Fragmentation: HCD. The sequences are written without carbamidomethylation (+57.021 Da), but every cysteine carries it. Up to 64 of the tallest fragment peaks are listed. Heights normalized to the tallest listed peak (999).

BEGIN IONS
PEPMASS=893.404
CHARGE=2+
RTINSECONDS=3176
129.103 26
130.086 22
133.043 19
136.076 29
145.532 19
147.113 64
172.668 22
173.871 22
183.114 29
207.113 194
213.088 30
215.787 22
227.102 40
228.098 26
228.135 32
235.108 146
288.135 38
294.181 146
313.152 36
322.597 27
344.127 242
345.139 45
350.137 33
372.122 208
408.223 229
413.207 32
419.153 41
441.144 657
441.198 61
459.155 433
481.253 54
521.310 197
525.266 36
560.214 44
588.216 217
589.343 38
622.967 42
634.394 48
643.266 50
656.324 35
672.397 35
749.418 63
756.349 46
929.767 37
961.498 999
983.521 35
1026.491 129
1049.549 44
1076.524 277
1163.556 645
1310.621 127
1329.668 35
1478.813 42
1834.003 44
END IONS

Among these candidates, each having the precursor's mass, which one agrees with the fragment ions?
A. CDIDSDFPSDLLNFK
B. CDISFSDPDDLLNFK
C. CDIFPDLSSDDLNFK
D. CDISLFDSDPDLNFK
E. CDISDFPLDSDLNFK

B = CDISFSDPDDLLNFK.

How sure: 99%
What each peak is: y(8) = 961.498, y(10) = 1163.556, y(9) = 1076.524, y(3) = 408.223, y(4) = 521.310, internal-SF-CO = 207.113, y(2) = 294.181, internal-SF = 235.108, y(11) = 1310.621, y(1) = 147.113, y(6) = 749.418, internal-PDDL = 441.198, y(8)++ = 481.253, y(5) = 634.394, internal-FSD = 350.137, internal-LN = 228.135, internal-DP = 213.088, y(1)-H2O = 129.103, y(1)-NH3 = 130.086, a(1) = 133.043